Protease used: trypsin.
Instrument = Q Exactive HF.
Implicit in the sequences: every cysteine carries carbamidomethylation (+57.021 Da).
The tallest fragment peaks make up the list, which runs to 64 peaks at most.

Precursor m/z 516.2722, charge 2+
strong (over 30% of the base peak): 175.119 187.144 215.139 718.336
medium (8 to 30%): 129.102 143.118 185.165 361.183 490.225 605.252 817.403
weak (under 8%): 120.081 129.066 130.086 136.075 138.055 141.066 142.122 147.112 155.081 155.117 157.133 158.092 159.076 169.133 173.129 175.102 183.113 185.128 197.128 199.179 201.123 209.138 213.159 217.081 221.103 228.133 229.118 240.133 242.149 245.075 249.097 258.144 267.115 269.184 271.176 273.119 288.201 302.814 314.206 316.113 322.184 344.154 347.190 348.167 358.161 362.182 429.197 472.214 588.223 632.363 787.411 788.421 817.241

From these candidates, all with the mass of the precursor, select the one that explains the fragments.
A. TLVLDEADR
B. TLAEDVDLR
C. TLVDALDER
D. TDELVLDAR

Answer A: TLVLDEADR. Matched ions (b and y): 8 for A, 4 for B, 5 for C and 3 for D.

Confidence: very high, 99%
Peak labels:
mz,ion
158.092,y1-NH3+
175.119,y1+
185.165,internal-LV-CO
187.144,a2+
197.128,b2-H2O+
201.123,internal-LD-CO
213.159,internal-LV
215.139,b2+
217.081,internal-DE-CO
229.118,internal-LD
245.075,internal-DE
273.119,y2-NH3+
314.206,b3+
316.113,internal-DEA
344.154,y3-NH3+
358.161,internal-LDE
361.183,y3+
429.197,internal-LDEA
472.214,y4-H2O+
490.225,y4+
588.223,y5-NH3+
605.252,y5+
718.336,y6+
817.403,y7+